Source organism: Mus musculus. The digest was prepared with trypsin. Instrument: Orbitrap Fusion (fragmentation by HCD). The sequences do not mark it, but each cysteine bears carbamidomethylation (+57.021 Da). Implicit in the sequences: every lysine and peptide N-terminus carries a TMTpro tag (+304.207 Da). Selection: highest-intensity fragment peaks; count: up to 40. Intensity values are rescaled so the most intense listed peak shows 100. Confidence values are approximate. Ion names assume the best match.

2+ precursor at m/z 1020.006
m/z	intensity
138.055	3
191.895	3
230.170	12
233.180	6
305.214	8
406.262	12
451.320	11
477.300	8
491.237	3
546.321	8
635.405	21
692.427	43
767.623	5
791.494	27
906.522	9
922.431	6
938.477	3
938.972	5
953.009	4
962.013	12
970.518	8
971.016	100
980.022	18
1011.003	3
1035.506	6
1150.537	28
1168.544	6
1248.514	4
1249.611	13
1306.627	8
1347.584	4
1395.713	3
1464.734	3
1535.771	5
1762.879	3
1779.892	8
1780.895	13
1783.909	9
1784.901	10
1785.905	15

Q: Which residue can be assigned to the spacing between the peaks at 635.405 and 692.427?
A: Here the gap is 57.022, a match for glycine (G) with its residue mass of 57.021.

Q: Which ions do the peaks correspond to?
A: 451.320 (y1+); 635.405 (y3+); 692.427 (y4+); 791.494 (y5+); 906.522 (y6+); 1395.713 (y10+); 406.262 (b1+); 477.300 (b2+); 1248.514 (b8+); 1347.584 (b9+); 1464.734 (y11-H3PO4+); 1535.771 (y12-H3PO4+); 546.321 (b3-H3PO4+); 922.431 (b6-H3PO4+); 1035.506 (b7-H3PO4+); 1150.537 (b8-H3PO4+); 1249.611 (b9-H3PO4+); 1306.627 (b10-H3PO4+); 971.016 (precursor-H3PO4++); 1011.003 (precursor-H2O++); 305.214 (whole tag)

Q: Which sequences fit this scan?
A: TAS[Phospho]CSELDVGPSK (98%)

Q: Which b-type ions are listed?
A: b1, b2, b8 and b9.

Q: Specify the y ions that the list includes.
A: y1, y3, y4, y5, y6 and y10.

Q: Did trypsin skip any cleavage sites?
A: None.

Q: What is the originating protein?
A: Kinesin-like protein KIF13A (Kif13a, Q9EQW7), residues 1648 to 1660.